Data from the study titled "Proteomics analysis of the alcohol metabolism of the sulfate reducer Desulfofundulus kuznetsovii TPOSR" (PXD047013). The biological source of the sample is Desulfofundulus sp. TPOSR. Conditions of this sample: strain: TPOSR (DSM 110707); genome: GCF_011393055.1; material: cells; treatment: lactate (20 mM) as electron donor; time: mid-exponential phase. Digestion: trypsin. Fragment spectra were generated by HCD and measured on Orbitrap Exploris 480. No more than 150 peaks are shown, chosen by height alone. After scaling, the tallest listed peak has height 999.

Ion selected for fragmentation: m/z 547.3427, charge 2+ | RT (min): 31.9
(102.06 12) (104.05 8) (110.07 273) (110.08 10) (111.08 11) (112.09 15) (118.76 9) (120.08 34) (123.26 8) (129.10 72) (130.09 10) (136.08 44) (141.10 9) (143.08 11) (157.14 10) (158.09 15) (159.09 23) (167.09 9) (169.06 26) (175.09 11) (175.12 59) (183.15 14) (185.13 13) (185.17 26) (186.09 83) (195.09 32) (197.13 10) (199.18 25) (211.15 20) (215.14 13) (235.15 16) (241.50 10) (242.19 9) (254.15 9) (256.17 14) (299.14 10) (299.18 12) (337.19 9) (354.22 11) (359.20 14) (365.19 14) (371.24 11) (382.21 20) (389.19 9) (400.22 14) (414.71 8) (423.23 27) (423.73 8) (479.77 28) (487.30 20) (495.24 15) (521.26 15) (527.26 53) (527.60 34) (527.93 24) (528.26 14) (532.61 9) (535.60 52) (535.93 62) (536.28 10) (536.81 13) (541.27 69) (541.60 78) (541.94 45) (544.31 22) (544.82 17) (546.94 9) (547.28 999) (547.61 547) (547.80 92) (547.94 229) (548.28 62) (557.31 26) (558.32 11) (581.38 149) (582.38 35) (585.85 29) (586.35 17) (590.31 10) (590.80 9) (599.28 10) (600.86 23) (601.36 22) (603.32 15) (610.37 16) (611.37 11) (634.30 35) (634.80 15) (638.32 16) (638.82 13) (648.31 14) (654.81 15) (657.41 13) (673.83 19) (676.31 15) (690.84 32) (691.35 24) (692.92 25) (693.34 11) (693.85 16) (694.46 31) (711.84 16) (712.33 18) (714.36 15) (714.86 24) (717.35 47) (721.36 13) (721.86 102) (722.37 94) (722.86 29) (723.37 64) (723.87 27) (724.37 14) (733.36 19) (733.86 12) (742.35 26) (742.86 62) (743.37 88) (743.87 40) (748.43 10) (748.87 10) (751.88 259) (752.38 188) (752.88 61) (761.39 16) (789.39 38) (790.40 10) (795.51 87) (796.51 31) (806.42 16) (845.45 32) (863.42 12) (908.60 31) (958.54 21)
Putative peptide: GQITLPLPVR
Probability correct: 99%
PTMs: none
Calculated monoisotopic mass: 1092.6655 Da
Precursor mass error: +4.9 ppm
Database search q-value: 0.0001
From protein: SpoVT-AbrB domain-containing protein (SAMN02745219_00128, A0A1M6AG85)
Protein positions: 10-19
Order not fixed by the main ion series: G1-Q2, P8-V9
Ions assigned: {"112.09": "immonium R-NH3", "158.09": "a2+", "169.06": "b2-NH3+", "175.12": "y1+", "186.09": "b2+", "299.18": "b3+", "354.22": "y3-NH3+", "371.24": "y3+", "382.21": "b4-H2O+", "400.22": "b4+", "581.38": "y5+", "582.38": "y5+ isotope", "610.37": "b6+", "611.37": "b6+ isotope", "694.46": "y6+", "795.51": "y7+", "796.51": "y7+ isotope", "908.60": "y8+"}
Likely interfering peptide: RPDGSYIKFDENAAVIIKDDKSPR, charge 5, m/z 547.69; its peaks: y3+ 359.20, y4+ 487.30, y6+ 717.35, b7+ 789.39, y7+ 845.45